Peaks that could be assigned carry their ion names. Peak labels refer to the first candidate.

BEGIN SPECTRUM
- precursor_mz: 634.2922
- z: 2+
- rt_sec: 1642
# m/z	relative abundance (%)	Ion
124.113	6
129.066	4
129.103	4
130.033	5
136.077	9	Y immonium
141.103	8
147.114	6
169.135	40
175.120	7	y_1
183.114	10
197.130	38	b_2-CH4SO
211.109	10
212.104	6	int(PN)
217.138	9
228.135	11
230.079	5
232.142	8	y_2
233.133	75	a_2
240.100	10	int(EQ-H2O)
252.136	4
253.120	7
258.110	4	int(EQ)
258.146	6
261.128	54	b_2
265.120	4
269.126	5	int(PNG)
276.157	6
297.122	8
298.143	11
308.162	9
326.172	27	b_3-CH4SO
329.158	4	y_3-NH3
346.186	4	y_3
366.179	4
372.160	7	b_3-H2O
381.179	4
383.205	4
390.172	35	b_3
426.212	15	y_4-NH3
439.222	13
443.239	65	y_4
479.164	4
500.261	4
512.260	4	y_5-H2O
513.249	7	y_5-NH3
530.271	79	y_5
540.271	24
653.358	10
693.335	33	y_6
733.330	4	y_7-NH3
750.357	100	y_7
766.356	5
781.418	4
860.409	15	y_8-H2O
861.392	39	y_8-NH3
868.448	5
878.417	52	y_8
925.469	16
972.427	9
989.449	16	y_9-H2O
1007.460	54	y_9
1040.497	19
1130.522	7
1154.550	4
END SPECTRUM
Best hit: M(+15.99)LEQGYSPNGR (prob. 99%)
Mods: oxidation on M1 | Elemental formula: C52H82N16O19S | Calculated monoisotopic mass: 1266.5663 Da | Share of listed intensity explained: 72% | Backbone bonds with an ion: 9 of 10 | Source protein: Ankyrin repeat and SOCS box protein 7 (ASB7, Q9H672) | Species: Homo sapiens | Observed mass: 1266.570 Da

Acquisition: The sample is from Homo sapiens. The proteins were cleaved with trypsin. Fragmentation used: HCD.